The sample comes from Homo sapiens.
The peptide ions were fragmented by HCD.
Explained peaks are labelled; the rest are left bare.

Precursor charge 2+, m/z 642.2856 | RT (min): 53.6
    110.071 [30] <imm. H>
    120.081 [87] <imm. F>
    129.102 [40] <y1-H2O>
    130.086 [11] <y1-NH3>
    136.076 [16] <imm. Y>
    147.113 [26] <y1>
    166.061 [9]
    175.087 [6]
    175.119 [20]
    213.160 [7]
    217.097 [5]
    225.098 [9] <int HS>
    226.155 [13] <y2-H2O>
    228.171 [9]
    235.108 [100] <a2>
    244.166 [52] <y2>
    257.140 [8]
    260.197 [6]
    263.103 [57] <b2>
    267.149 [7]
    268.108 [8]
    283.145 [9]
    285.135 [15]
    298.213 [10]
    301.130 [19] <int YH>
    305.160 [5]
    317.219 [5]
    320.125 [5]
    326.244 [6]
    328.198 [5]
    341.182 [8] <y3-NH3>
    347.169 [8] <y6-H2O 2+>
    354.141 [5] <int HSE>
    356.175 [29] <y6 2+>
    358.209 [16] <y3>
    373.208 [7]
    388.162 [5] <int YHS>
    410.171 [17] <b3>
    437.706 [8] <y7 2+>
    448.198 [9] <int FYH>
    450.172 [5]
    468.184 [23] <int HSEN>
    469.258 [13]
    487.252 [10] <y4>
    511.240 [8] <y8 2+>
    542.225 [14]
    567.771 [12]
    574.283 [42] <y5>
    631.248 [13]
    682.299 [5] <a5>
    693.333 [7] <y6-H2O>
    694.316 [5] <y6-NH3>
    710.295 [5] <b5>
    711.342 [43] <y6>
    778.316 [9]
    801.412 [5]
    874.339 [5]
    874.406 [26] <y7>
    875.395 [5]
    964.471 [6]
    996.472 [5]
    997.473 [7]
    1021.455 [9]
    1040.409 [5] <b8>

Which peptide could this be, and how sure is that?
  DFFYHSENPK | 0.99

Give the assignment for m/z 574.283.
Identity of m/z 574.283: y5 - the last 5 residues (SENPK), charge 1+.